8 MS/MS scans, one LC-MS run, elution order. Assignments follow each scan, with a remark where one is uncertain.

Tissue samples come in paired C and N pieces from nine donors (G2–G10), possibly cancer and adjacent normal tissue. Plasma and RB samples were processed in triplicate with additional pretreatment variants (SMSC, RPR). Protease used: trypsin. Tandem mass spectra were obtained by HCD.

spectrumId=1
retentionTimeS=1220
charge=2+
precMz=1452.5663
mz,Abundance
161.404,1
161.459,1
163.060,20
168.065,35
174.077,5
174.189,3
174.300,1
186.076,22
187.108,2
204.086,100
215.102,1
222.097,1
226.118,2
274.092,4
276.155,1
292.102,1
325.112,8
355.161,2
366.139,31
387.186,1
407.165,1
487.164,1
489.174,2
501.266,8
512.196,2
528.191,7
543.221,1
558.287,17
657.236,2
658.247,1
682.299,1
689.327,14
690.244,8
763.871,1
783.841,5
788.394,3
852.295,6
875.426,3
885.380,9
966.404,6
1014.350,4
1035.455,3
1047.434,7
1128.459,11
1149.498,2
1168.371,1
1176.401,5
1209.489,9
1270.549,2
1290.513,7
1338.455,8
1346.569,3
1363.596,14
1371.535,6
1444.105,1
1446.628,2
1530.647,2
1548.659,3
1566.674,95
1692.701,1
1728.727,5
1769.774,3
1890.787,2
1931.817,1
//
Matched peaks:
168.065 HexNAc-2H2O
186.076 HexNAc-H2O
187.108 a2
204.086 HexNAc
215.102 b2
226.118 int(PQ)
276.155 y2
355.161 int(PQE)
366.139 HexHexNAc
387.186 y3-17
489.174 b4
501.266 y4
528.191 Hex2HexNAc
558.287 y5
658.247 b6-17
682.299 Y0^2
689.327 y6
783.841 Y1^2
788.394 y7
875.426 y8
885.380 Y2^2
966.404 Y3^2
1035.455 y9
1047.434 Y4^2
1128.459 Y5^2
1149.498 y10
1363.596 Y0
1566.674 Y1
1931.817 Y3
Peptide: DVNC(+57.02)SVMGPQEK, glycosylated (about 1541 Da of glycan, composition uncertain) - probable

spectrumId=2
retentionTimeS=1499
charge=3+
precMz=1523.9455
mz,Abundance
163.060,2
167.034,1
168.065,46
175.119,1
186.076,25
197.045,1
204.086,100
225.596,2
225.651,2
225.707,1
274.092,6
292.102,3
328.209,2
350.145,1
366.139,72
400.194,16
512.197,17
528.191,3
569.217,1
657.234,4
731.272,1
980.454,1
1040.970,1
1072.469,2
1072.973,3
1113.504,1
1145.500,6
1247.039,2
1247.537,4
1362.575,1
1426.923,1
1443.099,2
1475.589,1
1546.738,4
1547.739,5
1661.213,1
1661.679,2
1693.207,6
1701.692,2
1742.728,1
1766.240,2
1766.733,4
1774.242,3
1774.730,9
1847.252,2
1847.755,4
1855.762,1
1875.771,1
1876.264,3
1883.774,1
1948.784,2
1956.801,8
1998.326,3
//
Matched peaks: no ion series assigned
Peptide: unassigned

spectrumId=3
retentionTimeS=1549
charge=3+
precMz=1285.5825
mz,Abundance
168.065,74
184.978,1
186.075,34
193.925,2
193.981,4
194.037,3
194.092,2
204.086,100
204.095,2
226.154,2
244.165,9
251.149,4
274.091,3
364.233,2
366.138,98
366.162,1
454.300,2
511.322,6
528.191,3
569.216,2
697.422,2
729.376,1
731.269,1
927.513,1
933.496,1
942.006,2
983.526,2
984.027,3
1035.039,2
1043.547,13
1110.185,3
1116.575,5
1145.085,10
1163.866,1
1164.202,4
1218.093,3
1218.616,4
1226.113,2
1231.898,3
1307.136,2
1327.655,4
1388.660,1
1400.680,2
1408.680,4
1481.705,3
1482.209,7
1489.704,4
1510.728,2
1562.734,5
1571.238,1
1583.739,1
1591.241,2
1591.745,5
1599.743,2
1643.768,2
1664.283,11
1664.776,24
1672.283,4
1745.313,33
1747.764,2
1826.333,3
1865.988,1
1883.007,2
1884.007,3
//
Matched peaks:
168.065 HexNAc-2H2O
186.075 HexNAc-H2O
204.086 HexNAc
226.154 y2-18
244.165 y2
251.149 b2
364.233 b3
366.138 HexHexNAc
454.300 y4
511.322 y5
528.191 Hex2HexNAc
697.422 y7
729.376 b6
927.513 y9
942.006 Y0^2
1043.547 Y1^2
1116.575 Y1+Fuc^2
1145.085 Y2^2
1226.113 Y3^2
1307.136 Y4^2
1883.007 Y0
1884.007 Y0 13C
Peptide: LHINHNN(+1971.72)LTESVGPLPK - probable
Chemical formula: C159H260N30O79 | Monoisotopic mass: 3853.7250 Da

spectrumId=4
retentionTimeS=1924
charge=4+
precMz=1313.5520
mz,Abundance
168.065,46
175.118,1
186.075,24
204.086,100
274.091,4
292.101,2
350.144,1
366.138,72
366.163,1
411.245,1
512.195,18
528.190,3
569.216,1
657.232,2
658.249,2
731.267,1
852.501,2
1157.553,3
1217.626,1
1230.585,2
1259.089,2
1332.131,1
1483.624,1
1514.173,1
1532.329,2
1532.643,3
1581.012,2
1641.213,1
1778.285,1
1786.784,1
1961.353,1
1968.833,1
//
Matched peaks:
168.065 HexNAc-2H2O
175.118 y1
186.075 HexNAc-H2O
204.086 HexNAc
274.091 NeuAc-H2O
292.101 NeuAc
366.138 HexHexNAc
411.245 y3
512.195 HexHexNAcFuc
528.190 Hex2HexNAc
657.232 HexHexNAcNeuAc
852.501 y7
1157.553 Y1^2
1217.626 y10
1230.585 Y1+Fuc^2
1259.089 Y2^2
1332.131 Y2+Fuc^2
Peptide: GQFQTFNASYDTINLHVR with an N-glycan of about 3139 Da, composition not settled, taking the precursor as the M+1 isotope peak - probable

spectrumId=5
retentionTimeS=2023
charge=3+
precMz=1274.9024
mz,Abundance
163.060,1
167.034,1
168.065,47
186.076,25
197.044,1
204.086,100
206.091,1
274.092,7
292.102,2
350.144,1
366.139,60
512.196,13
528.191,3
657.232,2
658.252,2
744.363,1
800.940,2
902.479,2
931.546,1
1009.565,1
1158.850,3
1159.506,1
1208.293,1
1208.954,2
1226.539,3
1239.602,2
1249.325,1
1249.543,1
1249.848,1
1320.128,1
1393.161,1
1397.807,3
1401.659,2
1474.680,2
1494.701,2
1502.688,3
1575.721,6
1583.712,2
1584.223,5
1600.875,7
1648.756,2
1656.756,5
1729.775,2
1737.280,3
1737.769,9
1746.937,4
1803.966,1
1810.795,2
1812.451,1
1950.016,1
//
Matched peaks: no ion series assigned
Peptide: unassigned

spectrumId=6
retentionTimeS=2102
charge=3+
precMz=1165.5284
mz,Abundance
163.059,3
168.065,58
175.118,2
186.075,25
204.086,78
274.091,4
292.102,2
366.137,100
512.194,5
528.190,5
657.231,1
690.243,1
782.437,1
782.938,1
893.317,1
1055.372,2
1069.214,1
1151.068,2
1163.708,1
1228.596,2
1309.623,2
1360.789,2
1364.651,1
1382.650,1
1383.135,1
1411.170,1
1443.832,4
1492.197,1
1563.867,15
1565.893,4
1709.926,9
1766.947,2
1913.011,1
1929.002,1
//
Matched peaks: no ion series assigned
Peptide: no confident match

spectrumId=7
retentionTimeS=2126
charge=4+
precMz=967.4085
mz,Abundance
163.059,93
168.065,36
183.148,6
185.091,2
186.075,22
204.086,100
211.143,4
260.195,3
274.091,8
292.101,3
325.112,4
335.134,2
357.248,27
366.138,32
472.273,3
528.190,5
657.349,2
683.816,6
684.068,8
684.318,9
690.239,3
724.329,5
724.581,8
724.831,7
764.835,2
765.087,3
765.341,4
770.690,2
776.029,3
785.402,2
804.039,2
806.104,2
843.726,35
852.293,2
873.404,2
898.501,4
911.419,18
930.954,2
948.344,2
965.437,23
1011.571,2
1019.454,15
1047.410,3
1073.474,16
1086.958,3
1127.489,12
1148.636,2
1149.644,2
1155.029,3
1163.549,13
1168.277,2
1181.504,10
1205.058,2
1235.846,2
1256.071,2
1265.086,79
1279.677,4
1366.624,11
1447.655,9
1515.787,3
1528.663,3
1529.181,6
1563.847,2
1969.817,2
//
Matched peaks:
168.065 HexNAc-2H2O
183.148 int(PL-28)
186.075 HexNAc-H2O
204.086 HexNAc
211.143 int(PL)
260.195 y2
335.134 b3
357.248 y3
366.138 HexHexNAc
472.273 y4
528.190 Hex2HexNAc
657.349 y6
683.816 Y2^4
684.068 Y2^4 13C
684.318 Y2^4 13C2
724.329 Y3^4
724.581 Y3^4 13C
724.831 Y3^4 13C2
764.835 Y4^4
765.087 Y4^4 13C
765.341 Y4^4 13C2
776.029 Y0^3
785.402 y7
843.726 Y1^3
898.501 y8
911.419 Y2^3
930.954 y16^2
948.344 b8
965.437 Y3^3
1011.571 y9
1019.454 Y4^3
1047.410 b9
1073.474 Y5^3
1148.636 y10
1149.644 y10 13C
1163.549 Y0^2
1265.086 Y1^2
1279.677 y11
1366.624 Y2^2
1447.655 Y3^2
1515.787 y13
1528.663 Y4^2
1969.817 b17
Peptide: YGNMTEDHVMHLLQNADPLK carrying about 1541 Da of N-glycan of unsettled composition - probable

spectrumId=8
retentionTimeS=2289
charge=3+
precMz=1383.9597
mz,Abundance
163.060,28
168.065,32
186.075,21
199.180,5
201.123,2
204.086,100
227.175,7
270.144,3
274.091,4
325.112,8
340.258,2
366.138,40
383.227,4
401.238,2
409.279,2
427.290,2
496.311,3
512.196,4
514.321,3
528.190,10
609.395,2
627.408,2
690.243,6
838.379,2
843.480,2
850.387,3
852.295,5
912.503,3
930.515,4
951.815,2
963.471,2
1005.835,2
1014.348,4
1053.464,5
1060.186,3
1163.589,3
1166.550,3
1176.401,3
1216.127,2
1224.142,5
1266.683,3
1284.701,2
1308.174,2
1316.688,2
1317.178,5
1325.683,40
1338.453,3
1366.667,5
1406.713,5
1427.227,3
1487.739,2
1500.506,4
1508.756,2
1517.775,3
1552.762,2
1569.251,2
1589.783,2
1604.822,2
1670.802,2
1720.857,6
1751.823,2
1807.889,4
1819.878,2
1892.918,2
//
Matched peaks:
168.065 HexNAc-2H2O
186.075 HexNAc-H2O
199.180 a2
201.123 int(IS)
204.086 HexNAc
227.175 b2
340.258 b3
366.138 HexHexNAc
401.238 int(LISS)
409.279 b4-18
427.290 b4
496.311 b5-18
514.321 b5
528.190 Hex2HexNAc
609.395 b6-18
627.408 b6
843.480 b8
850.387 y8
912.503 b9-18
930.515 b9
951.815 Y2^3
963.471 y9
1005.835 Y3^3
1163.589 y11
1224.142 Y0^2
1266.683 b13-18
1284.701 b13
1325.683 Y1^2
1427.227 Y2^2
1517.775 y15
1604.822 y16
Peptide: LLISSLSESPASVSILSQADNTSK plus an N-glycan near 1703 Da; its composition is open - probable